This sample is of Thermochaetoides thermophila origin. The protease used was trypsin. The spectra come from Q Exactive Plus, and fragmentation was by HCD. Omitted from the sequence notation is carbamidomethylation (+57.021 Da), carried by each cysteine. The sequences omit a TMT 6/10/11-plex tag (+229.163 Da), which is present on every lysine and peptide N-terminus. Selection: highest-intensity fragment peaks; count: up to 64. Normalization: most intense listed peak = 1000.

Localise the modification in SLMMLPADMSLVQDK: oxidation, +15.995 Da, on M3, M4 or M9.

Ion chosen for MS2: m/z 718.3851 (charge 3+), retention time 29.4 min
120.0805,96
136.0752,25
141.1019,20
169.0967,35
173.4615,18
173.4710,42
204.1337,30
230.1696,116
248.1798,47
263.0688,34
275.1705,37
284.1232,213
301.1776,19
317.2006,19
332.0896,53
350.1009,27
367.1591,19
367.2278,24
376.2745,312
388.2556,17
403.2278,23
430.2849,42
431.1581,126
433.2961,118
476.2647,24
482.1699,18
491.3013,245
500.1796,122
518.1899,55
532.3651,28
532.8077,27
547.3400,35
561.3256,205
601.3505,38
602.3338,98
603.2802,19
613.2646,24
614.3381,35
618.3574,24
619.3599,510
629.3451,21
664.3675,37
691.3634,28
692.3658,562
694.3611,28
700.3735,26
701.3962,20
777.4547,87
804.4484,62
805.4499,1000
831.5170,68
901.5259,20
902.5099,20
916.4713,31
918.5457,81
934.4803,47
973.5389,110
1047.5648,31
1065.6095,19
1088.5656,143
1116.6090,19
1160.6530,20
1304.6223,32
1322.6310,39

Answer: M9 (SLMMLPADM(ox)SLVQDK). b4+ at 692.3658, b5+ at 805.4499 and b8+ at 1088.5656 will fit M9 but will not fit M4. It is M9, and not M3, that fits b3+ at 561.3256, b4+ at 692.3658 and b5+ at 805.4499.

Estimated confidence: 99%
Fragment annotation: 141.1019 int PA-CO; 169.0967 int PA; 230.1696 cleaved tag; 263.0688 int DM(ox); 284.1232 int PAD; 301.1776 y3-H2O++; 317.2006 b1+; 332.0896 int DM(ox)S-H2O; 350.1009 int DM(ox)S; 376.2745 y1+; 430.2849 b2+; 431.1581 int PADM(ox); 491.3013 y2+; 518.1899 int PADM(ox)S; 561.3256 b3+; 601.3505 y3-H2O+; 602.3338 y3-NH3+; 619.3599 y3+; 664.3675 a4+; 692.3658 b4+; 701.3962 y4-NH3+; 777.4547 a5+; 805.4499 b5+; 831.5170 y5+; 902.5099 b6+; 918.5457 y6+; 973.5389 b7+; 1047.5648 y7-H2O+; 1088.5656 b8+; 1116.6090 y8-CH4SO+; 1304.6223 b10-H2O+; 1322.6310 b10+